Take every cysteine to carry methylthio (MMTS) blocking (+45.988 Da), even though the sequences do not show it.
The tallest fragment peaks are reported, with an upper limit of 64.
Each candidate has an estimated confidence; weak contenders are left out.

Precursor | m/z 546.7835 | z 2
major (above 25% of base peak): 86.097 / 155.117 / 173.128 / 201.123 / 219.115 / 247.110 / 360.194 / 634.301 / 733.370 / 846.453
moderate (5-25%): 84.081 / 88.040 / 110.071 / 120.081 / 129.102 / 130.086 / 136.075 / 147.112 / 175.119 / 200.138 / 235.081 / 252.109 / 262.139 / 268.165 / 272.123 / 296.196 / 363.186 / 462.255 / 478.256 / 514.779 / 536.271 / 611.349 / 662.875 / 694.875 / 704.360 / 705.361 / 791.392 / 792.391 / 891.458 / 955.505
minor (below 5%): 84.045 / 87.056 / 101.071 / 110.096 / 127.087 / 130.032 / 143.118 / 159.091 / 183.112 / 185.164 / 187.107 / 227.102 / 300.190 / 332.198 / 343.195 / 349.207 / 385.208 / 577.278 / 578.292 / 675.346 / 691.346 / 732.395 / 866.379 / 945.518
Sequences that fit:
- M[Oxidation]VLVGDVTDK (confidence 99%)
Calculated monoisotopic mass: 1091.5533 Da | Mass error: -0.7 ppm | Backbone bonds with an ion: 9 of 9 | Protein's organism: Saccharomyces cerevisiae | Precursor neutral mass: 1091.552 Da
Marked peaks:
- a(2), 219.115
- y(8), 846.453
- y(6), 634.301
- b(2), 247.110
- y(7), 733.370
- L/I immonium, 86.097
- int VT-CO, 173.128
- b(3), 360.194
- int VT, 201.123
- y(1)-H2O, 129.102
- y(3), 363.186
- y(1), 147.112
- y(4), 462.255
- K-NH3 immonium, 84.081
- y(2), 262.139
- b(3)-CH4SO, 296.196
- y(1)-NH3, 130.086
- int VGD, 272.123
- D immonium, 88.040
- int LVGD, 385.208
- b(2)-CH4SO, 183.112
- a(3), 332.198
- y(5), 577.278
- y(9), 945.518

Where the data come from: organism=Saccharomyces cerevisiae. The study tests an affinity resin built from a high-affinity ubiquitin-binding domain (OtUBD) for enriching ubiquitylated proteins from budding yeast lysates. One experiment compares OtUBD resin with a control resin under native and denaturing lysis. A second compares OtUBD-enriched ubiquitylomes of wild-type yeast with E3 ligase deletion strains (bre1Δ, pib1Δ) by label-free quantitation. Conditions of this sample: material: whole cell lysate, affinity pulldown eluate; medium: YPD; time: mid-exponential phase. Digestion protease: trypsin. The instrument used was Q Exactive.